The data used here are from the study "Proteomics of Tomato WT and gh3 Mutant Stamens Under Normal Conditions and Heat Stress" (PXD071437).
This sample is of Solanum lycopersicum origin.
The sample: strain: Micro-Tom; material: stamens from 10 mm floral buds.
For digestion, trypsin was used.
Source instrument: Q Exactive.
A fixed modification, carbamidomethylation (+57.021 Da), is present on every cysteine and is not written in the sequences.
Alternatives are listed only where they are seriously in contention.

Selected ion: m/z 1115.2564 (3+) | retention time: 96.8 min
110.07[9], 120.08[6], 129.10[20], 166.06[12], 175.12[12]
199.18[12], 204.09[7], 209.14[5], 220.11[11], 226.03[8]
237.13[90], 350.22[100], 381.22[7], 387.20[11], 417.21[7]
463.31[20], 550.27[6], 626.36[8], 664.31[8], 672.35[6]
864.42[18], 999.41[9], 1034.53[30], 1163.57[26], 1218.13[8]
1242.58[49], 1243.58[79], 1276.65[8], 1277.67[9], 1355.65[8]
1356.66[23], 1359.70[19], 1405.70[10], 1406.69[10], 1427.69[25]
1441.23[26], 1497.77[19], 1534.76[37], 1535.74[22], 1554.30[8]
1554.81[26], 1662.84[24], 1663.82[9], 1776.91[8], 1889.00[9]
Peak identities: y1+ +R (175.12) | y3+ +PD (387.20) | y4+ +Y (550.27) | y5+ +N (664.31) | y7+ +TV (864.42) | y9+ +GL (1034.53) | y10+ +E (1163.57) | y11+ +L (1276.65) | y12+ +E (1405.70) | y13+ +E (1534.76) | y14+ +K (1662.84) | y16+ +LL (1889.00) | y24++ (1359.70) | y25++ +Y (1441.23) | y26++ +I (1497.77) | y27++ +L (1554.30) | b2+ +VH (237.13) | b3+ +L (350.22) | b4+ +I (463.31) | b5+ +Y (626.36) | a2+ (209.14) | imm H (110.07) | y11+ M+1 (1277.67) | y27++ M+1 (1554.81)
Rank 1: VHLIYANVTSEDILLKEELEGLTVNYPDR (near certain)
Molecular formula: C150H239N37O49 | Precursor error: +3.8 ppm | Matched intensity: 61% | Bonds covered: 16 of 28 | Protein match: NADH-cytochrome b5 reductase (LOC101262269, A0A3Q7IM46) | Stretches of unproven order: V1-H2, A6-I13, G21-L22, T23-V24, P27-D28